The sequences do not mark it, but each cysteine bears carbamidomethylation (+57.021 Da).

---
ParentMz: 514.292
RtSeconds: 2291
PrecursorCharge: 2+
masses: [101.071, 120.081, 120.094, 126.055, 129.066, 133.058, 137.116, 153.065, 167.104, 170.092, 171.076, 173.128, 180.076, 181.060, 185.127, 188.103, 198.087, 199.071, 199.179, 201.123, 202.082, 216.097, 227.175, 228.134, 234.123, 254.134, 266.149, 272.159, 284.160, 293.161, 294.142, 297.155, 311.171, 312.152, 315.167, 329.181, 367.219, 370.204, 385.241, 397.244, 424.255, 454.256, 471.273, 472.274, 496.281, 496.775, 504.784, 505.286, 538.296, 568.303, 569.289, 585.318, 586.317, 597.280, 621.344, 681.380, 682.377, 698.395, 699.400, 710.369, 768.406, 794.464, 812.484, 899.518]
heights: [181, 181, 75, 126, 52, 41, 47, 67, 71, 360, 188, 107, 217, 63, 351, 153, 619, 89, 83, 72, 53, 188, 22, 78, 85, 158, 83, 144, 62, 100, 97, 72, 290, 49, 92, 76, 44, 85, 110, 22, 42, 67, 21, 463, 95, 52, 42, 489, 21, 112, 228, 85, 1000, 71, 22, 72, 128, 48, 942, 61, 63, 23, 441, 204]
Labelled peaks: y1+ (185.127); y2+ (272.159); y3+ (385.241); y4+ (472.274); y5+ (586.317); y6+ (699.400); y7+ (812.484); y8+ (899.518); b2+ (216.097); b3+ (329.181); y5-H2O+ (568.303); y5-NH3+ (569.289); y6-NH3+ (682.377); b2-H2O+ (198.087); b2-NH3+ (199.071); b3-H2O+ (311.171); b3-NH3+ (312.152); b4-H2O+ (424.255); b5-H2O+ (538.296); a1+ (101.071); a2+ (188.103); p-H2O++ (505.286); internal SI-CO (173.128); internal IL-CO (199.179); internal SI (201.123); internal NS (202.082); internal IL (227.175); internal LN (228.134); internal LNS-H2O (297.155); internal LNS (315.167)
Match: QSILNSLSR[+10.0083]
P(correct): 0.99
Modifications: a heavy SILAC label on R9
Monoisotopic mass: 1026.5697 Da
Share of listed intensity explained: 70%
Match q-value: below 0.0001
Protein's organism: Homo sapiens
Residues whose order the peaks leave open: none

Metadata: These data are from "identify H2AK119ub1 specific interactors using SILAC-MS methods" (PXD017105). The origin of the sample is Homo sapiens. Experimental condition: strain: HEK293T; material: nuclear extract pull-down; extract: mononucleosome pull-down, in-gel digest; bait: H2AK119ub1 mononucleosome and unmodified H2A mononucleosome mixed. The protein sample was treated with trypsin for digestion. The spectra come from Q Exactive, and fragmentation was by HCD.